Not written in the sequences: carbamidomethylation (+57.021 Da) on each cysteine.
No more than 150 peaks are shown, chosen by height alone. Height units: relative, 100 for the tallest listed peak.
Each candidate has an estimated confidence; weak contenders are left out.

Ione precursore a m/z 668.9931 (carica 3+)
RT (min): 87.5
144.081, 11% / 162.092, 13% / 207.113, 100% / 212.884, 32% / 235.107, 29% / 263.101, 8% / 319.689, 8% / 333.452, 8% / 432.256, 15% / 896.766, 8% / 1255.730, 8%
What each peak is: 207.113 [a2] | 235.107 [b2] | 263.101 [int(FD)] | 432.256 [y3]
Peptide call: SFDFNLQQYTITDERK
Confidence: 60%
Measured neutral mass: 2003.957 Da

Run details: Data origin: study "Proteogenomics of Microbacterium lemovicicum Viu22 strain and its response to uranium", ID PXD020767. organism=Microbacterium sp. LEw-1055. Sample details: strain: Viu22. Digestion was done with trypsin. Instrument | Q Exactive HF.